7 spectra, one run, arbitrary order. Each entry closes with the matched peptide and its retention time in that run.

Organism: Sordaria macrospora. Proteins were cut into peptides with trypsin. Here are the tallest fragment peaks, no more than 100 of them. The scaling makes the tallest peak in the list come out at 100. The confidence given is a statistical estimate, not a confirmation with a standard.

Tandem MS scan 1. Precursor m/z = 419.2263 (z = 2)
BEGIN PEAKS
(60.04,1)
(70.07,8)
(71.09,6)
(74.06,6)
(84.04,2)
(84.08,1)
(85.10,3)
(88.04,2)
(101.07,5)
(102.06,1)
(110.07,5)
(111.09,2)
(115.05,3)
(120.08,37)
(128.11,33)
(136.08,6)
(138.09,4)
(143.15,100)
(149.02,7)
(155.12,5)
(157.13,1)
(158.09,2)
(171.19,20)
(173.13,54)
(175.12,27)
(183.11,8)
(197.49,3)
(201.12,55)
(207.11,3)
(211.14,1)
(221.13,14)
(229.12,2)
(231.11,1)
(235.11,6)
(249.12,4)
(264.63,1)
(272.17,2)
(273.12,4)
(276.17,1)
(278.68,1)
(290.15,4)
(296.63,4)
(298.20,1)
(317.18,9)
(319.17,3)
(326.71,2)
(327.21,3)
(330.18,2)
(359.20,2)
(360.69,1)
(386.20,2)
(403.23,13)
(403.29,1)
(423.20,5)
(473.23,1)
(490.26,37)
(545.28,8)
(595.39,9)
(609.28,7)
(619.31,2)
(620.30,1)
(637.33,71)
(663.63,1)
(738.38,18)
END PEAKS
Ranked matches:
1. VTFSLDR - 99%
Peak assignments:
y5 637.33
b2 201.12
a2 173.13
y4 490.26
imm. F 120.08
y1 175.12
y6 738.38
int. TF-28 221.13
y3 403.23
b2-18 183.11
imm. T 74.06
int. FS 235.11
int. TF 249.12
y2-17 273.12
y2 290.15
y5^2+ 319.17
int. FS-28 207.11
y5-18 619.31
b3-18 330.18
int. LD 229.12
y3-17 386.20
y1-17 158.09
imm. D 88.04
y5-17 620.30
int. TF-18 231.11
y6-18^2+ 360.69
imm. S 60.04
tR = 34.3 min

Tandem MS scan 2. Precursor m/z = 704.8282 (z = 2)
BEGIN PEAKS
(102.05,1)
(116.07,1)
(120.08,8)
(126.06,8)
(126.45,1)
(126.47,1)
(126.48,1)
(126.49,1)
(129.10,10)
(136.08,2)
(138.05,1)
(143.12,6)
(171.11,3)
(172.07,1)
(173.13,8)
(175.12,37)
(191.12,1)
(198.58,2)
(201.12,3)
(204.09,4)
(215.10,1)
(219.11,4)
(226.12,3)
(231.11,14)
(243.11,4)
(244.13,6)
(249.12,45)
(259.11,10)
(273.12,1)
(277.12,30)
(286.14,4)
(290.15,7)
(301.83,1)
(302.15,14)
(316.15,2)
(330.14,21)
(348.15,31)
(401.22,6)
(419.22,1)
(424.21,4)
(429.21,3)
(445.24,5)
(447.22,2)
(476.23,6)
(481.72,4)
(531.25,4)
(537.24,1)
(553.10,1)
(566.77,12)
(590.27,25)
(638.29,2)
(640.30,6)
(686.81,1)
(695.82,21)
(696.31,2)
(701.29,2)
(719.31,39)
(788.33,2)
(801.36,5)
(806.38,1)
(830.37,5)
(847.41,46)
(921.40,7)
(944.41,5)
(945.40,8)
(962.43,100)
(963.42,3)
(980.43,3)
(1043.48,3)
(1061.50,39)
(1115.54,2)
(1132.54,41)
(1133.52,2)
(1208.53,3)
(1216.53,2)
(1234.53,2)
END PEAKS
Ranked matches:
1. EFAVDKENWDR - 99%
Peak assignments:
y7 962.43
y6 847.41
a2 249.12
y9 1132.54
y8 1061.50
y5 719.31
y1 175.12
b3 348.15
b2 277.12
y4 590.27
b3-18 330.14
precursor-18^2+ 695.82
y9^2+ 566.77
b2-18 259.11
imm. F 120.08
y2 290.15
int. AV-28 143.12
y10^2+ 640.30
int. DK 244.13
y3 476.23
y7-18 944.41
y6-17 830.37
y8^2+ 531.25
y6^2+ 424.21
int. AVD 286.14
int. FA 219.11
y7^2+ 481.72
b4-18 429.21
y8-18 1043.48
int. AV 171.11
y5-18 701.29
b10-18 1216.53
b10 1234.53
b4 447.22
precursor-17^2+ 696.31
int. FA-28 191.12
a1 102.05
int. VD 215.10
y2-17 273.12
tR = 31.3 min

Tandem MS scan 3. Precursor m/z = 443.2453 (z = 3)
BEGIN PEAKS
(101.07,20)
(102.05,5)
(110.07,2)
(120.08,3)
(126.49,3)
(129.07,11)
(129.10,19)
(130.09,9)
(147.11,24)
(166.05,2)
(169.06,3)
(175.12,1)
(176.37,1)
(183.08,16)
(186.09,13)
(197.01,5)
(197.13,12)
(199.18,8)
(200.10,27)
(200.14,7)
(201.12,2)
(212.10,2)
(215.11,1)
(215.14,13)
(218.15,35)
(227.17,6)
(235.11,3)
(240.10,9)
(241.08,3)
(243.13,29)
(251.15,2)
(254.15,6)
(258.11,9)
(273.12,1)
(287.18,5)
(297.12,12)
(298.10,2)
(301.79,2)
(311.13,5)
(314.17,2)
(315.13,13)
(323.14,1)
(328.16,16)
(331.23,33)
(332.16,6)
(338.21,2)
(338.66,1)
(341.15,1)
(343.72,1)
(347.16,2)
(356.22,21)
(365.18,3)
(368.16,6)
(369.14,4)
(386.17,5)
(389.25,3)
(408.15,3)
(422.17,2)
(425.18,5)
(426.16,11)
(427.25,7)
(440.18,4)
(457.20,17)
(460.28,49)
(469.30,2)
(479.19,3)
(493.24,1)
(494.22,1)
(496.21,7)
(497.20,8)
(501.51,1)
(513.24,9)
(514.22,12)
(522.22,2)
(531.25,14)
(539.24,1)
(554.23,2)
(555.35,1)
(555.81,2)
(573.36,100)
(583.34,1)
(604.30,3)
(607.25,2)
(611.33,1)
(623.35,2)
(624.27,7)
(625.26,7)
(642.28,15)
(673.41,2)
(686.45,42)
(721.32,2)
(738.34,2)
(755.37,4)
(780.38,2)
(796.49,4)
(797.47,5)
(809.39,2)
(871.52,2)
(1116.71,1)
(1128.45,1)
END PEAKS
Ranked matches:
1. AQQEGQILELAK - 98%
Peak assignments:
y5 573.36
y4 460.28
y6 686.45
y2 218.15
y3 331.23
int. LE 243.13
b2 200.10
y1 147.11
int. ILE 356.22
imm. Q 101.07
y1-18 129.10
b4 457.20
b3 328.16
b2-17 183.08
b6 642.28
int. QEG 315.13
int. GQ 186.09
int. LE-28 215.14
int. QEG-18 297.12
b5 514.22
int. QE 258.11
int. QE-18 240.10
y1-17 130.09
int. IL-28 199.18
b5-17 497.20
b6-17 625.26
b6-18 624.27
int. LELA 427.25
y2-18 200.14
b5-18 496.21
int. QQE-18 368.16
int. IL 227.17
b3-17 311.13
imm. E 102.05
y7-17 797.47
int. QQE 386.17
y5^2+ 287.18
y7-18 796.49
b7 755.37
b4-17 440.18
y10-18^2+ 555.81
y8 871.52
b7-17 738.34
y2-17 201.12
int. ELA 314.17
int. ILE-18 338.21
int. ILEL 469.30
y5-18 555.35
y6^2+ 343.72
tR = 41.9 min

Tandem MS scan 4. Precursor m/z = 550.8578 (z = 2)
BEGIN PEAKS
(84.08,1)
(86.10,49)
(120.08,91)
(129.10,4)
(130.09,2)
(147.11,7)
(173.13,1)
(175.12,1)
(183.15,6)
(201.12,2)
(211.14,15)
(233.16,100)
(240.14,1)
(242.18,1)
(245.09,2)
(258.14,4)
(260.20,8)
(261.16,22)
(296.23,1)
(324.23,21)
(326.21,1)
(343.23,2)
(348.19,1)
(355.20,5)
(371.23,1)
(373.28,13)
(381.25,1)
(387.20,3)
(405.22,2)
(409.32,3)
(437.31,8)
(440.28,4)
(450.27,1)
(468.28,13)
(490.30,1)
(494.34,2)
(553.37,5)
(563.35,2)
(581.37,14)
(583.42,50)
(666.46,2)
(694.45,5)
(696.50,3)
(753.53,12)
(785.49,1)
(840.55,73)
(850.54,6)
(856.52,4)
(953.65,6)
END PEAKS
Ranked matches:
1. FLSGIPIILK - 99%
Peak assignments:
a2 233.16
imm. F 120.08
y8 840.55
y5 583.42
imm. L/I 86.10
b2 261.16
int. IPI 324.23
int. IP 211.14
y3 373.28
y7 753.53
int. IPII 437.31
y2 260.20
y1 147.11
int. IP-28 183.15
y9 953.65
int. SGIP 355.20
y1-18 129.10
int. LSG 258.14
b4-18 387.20
y6 696.50
b4 405.22
int. LS 201.12
y1-17 130.09
int. LSGI 371.23
b3 348.19
int. GIPI 381.25
y2-18 242.18
imm. K-17 84.08
int. LS-28 173.13
tR = 78.7 min

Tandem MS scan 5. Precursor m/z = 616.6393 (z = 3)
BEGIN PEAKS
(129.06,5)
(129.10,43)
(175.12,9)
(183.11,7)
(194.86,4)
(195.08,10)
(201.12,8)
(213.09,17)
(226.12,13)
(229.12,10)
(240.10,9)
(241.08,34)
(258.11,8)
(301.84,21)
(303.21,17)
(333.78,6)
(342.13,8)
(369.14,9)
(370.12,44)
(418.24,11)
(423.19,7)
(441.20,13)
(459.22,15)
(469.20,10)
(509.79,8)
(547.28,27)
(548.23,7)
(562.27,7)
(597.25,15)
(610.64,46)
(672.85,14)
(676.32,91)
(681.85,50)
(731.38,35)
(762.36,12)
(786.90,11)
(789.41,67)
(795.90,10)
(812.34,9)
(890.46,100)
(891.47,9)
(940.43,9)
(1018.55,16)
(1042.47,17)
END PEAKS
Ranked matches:
1. QEEVETNKTIEEDRK - 99%
Peak assignments:
y7 890.46
y5 676.32
y6 789.41
y11^2+ 681.85
precursor-18^3+ 610.64
b3-17 370.12
y1-18 129.10
y12^2+ 731.38
b2-17 241.08
y4 547.28
b9-17 1042.47
y2 303.21
y8 1018.55
b5-18 597.25
y11-18^2+ 672.85
y3 418.24
y13-18^2+ 786.90
b4-17 469.20
y13^2+ 795.90
int. EV 229.12
b7-18 812.34
b2-18 240.10
b8-18 940.43
b3-18 369.14
b2 258.11
y8^2+ 509.79
int. EV-28 201.12
tR = 5.8 min

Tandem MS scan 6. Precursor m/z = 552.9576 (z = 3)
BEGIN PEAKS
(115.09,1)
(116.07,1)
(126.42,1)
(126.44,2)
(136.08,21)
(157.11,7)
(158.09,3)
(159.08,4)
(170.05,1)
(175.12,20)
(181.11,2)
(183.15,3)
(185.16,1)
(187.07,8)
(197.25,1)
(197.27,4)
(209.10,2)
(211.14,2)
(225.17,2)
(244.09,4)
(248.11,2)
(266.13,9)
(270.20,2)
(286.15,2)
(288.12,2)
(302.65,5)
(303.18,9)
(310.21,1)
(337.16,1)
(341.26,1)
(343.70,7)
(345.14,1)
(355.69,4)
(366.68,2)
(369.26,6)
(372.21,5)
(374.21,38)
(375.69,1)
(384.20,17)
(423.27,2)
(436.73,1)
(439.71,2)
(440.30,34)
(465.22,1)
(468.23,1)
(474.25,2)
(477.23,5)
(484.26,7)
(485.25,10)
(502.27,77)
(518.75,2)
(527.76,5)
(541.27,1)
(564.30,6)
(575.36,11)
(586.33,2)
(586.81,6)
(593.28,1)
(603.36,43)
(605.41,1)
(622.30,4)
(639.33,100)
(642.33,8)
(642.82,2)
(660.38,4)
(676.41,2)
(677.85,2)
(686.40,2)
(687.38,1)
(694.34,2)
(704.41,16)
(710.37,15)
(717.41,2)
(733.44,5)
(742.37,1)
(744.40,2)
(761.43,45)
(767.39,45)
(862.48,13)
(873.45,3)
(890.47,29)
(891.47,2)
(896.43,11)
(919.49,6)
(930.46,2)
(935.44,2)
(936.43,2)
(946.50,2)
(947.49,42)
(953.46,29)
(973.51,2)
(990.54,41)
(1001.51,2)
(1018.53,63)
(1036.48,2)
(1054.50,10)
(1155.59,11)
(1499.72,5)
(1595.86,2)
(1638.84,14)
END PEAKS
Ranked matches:
1. RIVAYTGEGAHQAQR - 99%
Peak assignments:
y5 639.33
y4 502.27
b10 1018.53
b7 761.43
y7 767.39
b5 603.36
b9 947.49
a10 990.54
y3 374.21
b4 440.30
y9 953.46
b8 890.47
imm. Y 136.08
y1 175.12
y7^2+ 384.20
b6 704.41
y6 710.37
a8 862.48
b11 1155.59
a5 575.36
y8 896.43
y4-17 485.25
y10 1054.50
y2 303.18
int. HQ 266.13
int. GE 187.07
b12^2+ 642.33
y4-18 484.26
b6-18^2+ 343.70
y1-18 157.11
b3 369.26
a7 733.44
b7-18^2+ 372.21
y10^2+ 527.76
y9^2+ 477.23
y6^2+ 355.69
int. TG 159.08
int. GEG 244.09
y5-17 622.30
y1-17 158.09
b8-17 873.45
y8-18^2+ 439.71
int. AH 209.10
b13^2+ 677.85
b6-18 686.40
b4-17 423.27
b10-17 1001.51
y2-17 286.15
y10-18^2+ 518.75
y9-18 935.44
b7-17 744.40
y13^2+ 694.34
int. TGE 288.12
y9-17 936.43
int. AH-28 181.11
b2 270.20
b5-17 586.33
y14-17^2+ 742.37
int. AHQ 337.16
y7-17^2+ 375.69
a3 341.26
y9-18^2+ 468.23
b6-17 687.38
b8-18^2+ 436.73
int. HQAQ 465.22
int. TGEG 345.14
tR = 7.1 min

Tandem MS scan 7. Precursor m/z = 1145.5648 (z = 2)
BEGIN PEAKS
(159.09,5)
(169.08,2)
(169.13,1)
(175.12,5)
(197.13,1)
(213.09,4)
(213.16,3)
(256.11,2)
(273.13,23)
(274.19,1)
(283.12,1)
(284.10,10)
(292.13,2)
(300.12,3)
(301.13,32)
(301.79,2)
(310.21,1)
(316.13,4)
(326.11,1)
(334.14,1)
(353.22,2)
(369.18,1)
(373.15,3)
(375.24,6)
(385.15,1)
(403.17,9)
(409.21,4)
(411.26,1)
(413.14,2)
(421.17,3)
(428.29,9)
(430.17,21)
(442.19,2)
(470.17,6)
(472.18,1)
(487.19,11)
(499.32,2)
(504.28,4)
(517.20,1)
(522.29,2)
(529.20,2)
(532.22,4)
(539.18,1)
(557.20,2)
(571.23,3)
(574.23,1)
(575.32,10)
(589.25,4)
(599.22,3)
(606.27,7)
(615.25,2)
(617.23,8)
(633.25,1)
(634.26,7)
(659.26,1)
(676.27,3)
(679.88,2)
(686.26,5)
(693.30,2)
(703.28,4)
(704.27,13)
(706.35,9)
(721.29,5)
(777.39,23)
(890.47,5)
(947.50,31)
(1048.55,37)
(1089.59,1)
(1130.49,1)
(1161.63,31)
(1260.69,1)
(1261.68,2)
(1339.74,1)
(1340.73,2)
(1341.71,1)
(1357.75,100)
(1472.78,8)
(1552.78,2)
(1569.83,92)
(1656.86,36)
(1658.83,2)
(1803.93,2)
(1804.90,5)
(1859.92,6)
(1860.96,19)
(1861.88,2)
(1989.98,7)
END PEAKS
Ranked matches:
1. NWEGFSPDPVLTGIAMAETVR - 99%
Peak assignments:
y13 1357.75
y15 1569.83
y10 1048.55
y16 1656.86
b2 301.13
y9 947.50
y11 1161.63
a2 273.13
y7 777.39
b3 430.17
y18 1860.96
b6-17 704.27
b4 487.19
y5 575.32
b2-17 284.10
y6 706.35
int. AMAE 403.17
y14 1472.78
b5-17 617.23
a5 606.27
y19 1989.98
b5 634.26
b4-17 470.17
y3 375.24
y1 175.12
y8 890.47
b6 721.29
b6-18 703.28
int. WE 316.13
int. PD 213.09
y4 504.28
int. PDPV 409.21
int. EGFS 421.17
int. VL 213.16
int. WEG 373.15
int. SPD 300.12
int. GFS 292.13
int. PDPVL 522.29
y17 1803.93
b3-17 413.14
y15-17 1552.78
a6 693.30
y13-17 1340.73
y2 274.19
int. PV 197.13
int. EGF 334.14
int. PVL 310.21
b2-18 283.12
y12 1260.69
y13-18 1339.74
int. PV-28 169.13
tR = 100.0 min